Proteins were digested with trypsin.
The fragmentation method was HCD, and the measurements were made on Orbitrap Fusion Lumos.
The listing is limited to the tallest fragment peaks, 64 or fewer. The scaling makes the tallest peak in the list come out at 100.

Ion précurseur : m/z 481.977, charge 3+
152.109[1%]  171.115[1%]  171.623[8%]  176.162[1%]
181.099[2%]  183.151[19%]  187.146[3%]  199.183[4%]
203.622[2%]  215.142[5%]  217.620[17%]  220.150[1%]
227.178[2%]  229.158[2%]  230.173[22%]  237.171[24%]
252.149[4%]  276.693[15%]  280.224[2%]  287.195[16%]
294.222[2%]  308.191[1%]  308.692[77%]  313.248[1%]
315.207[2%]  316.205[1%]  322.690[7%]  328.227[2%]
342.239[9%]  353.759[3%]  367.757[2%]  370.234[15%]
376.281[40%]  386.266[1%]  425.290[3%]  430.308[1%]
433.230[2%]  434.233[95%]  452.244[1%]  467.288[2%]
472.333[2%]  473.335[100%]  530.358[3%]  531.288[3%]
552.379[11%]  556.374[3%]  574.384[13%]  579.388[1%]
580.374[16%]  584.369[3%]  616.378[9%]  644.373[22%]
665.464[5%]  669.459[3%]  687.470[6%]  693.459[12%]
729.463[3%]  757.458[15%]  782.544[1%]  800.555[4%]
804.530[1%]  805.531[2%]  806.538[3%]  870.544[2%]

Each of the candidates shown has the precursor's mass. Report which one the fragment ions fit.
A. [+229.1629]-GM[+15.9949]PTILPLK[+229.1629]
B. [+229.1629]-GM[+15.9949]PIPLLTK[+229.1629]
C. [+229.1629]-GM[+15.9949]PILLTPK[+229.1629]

Choose C, [+229.1629]-GM[+15.9949]PILLTPK[+229.1629]. b and y ions that find a matching peak: 4 for A, 6 for B and 12 for C.

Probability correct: 0.99
Annotation:
- y2, 473.335
- b2, 434.233
- y1, 376.281
- y2(2+), 237.171
- intact tag, 230.173
- b4, 644.373
- b4-CH4SO, 580.374
- b1, 287.195
- b2-CH4SO, 370.234
- b5, 757.458
- y3, 574.384
- b5-CH4SO, 693.459
- a4, 616.378
- y4, 687.470
- internal LT, 215.142
- y5, 800.555
- internal IL-CO, 199.183
- a5, 729.463
- b3, 531.288
- y3-H2O, 556.374
- y4-H2O, 669.459
- internal LT-CO, 187.146
- b3-CH4SO, 467.288
- internal IL, 227.178
- b6, 870.544
- internal LLT, 328.227
- y5-H2O, 782.544